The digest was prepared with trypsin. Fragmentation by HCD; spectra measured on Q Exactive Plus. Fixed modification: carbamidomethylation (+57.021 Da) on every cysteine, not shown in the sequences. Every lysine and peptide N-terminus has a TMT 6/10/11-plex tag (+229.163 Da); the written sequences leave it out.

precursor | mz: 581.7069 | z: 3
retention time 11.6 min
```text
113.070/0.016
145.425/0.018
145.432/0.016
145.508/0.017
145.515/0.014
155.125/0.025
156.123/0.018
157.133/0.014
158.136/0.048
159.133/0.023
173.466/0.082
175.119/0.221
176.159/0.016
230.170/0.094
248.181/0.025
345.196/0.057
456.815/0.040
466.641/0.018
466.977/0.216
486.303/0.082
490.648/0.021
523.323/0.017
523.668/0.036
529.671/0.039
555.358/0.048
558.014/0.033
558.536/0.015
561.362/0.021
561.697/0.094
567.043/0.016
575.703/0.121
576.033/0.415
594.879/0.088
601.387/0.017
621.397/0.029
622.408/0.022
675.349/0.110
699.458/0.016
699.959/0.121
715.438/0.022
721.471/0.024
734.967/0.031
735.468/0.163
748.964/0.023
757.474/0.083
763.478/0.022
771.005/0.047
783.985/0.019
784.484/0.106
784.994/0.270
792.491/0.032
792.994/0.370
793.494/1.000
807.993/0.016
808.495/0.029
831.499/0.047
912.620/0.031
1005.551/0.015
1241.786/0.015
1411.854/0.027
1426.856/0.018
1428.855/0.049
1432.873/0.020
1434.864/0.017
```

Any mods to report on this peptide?
No reportable modification.

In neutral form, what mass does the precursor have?
Neutral mass: 1742.099 Da; formula: (m/z − 1.00728) × 3.

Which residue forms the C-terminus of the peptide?
Arginine (R).

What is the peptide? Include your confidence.
DKEKPLAVR - high

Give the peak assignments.
175.119 [y1], 230.170 [whole tag], 345.196 [b1], 456.815 [y6^2+], 466.977 [y8^3+], 555.358 [y5], 575.703 [parent-18^3+], 576.033 [parent-17^3+], 594.879 [b4^2+], 699.959 [b6^2+], 735.468 [b7^2+], 784.994 [b8^2+], 831.499 [b3], 912.620 [y6]